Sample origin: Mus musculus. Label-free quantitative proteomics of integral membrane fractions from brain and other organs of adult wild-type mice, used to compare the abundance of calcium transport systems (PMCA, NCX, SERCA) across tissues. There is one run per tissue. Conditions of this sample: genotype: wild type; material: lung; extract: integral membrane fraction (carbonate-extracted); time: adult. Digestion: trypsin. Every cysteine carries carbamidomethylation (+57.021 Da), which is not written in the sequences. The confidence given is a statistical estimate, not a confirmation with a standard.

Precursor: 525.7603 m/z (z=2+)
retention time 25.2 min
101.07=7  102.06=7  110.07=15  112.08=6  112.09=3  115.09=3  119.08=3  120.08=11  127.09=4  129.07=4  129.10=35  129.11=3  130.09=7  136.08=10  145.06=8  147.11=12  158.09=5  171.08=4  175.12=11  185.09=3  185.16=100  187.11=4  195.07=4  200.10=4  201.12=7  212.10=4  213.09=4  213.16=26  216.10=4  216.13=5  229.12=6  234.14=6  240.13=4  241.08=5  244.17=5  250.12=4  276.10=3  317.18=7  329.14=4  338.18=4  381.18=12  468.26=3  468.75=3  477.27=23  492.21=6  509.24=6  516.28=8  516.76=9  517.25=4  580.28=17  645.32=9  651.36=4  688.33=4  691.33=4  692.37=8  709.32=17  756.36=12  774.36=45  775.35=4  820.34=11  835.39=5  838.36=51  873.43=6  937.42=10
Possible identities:
* LVEEAQM[Oxidation]SK [0.99]
Elemental formula: C43H75N11O17S; Calculated monoisotopic mass: 1049.5063 Da; Share of listed intensity explained: 67%; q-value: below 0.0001; Source protein: Copper-transporting ATPase 2 (Atp7b, Q64446); Protein positions: 904-912; Species: Mus musculus; Measured neutral mass: 1049.506 Da
Peaks accounted for:
m/z 101.07: immonium Q
m/z 102.06: immonium E
m/z 129.10: y1-H2O
m/z 130.09: y1-NH3
m/z 147.11: y1
m/z 185.16: a2
m/z 200.10: internal-AQ
m/z 201.12: internal-VE-CO
m/z 213.16: b2
m/z 216.13: y2-H2O
m/z 229.12: internal-VE
m/z 234.14: y2
m/z 276.10: internal-QM[Oxidation]
m/z 317.18: y3-CH4SO
m/z 329.14: internal-EAQ
m/z 381.18: y3
m/z 492.21: y4-NH3
m/z 509.24: y4
m/z 516.76: precursor-H2O²⁺
m/z 517.25: precursor-NH3²⁺
m/z 580.28: y5
m/z 645.32: y6-CH4SO
m/z 709.32: y6
m/z 774.36: y7-CH4SO
m/z 820.34: y7-H2O
m/z 838.36: y7
m/z 873.43: y8-CH4SO
m/z 937.42: y8